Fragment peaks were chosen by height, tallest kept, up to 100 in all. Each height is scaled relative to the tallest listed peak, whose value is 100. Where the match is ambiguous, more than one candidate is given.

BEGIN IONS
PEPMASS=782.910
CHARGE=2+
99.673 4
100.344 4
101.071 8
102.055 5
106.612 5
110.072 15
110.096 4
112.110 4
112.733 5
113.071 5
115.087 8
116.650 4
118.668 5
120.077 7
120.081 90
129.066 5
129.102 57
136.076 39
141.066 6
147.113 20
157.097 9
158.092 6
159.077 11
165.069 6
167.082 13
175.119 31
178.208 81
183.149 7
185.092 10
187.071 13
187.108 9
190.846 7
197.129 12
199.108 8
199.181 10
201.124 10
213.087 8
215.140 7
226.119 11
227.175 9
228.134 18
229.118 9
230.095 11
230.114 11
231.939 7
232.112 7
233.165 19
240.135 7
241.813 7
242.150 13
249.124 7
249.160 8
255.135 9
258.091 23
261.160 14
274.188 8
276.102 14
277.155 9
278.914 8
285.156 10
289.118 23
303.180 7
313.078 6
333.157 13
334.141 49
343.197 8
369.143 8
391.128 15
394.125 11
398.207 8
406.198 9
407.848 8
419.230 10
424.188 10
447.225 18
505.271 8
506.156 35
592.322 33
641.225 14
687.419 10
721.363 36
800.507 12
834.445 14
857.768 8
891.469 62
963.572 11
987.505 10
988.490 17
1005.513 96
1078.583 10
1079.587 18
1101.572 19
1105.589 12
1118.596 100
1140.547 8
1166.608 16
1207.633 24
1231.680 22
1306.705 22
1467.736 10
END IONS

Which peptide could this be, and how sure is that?
N[+0.9840]AFILNGIEGFNVR - 99%

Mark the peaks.
175.119 -> y(1), 274.188 -> y(2), 592.322 -> y(5), 721.363 -> y(6), 834.445 -> y(7), 891.469 -> y(8), 1005.513 -> y(9), 1118.596 -> y(10), 1231.680 -> y(11), 187.071 -> b(2), 334.141 -> b(3), 447.225 -> b(4), 158.092 -> y(1)-NH3, 987.505 -> y(9)-H2O, 988.490 -> y(9)-NH3, 1101.572 -> y(10)-NH3, 159.077 -> a(2), 419.230 -> a(4), 285.156 -> int. LNG, 102.055 -> imm(E), 120.081 -> imm(F)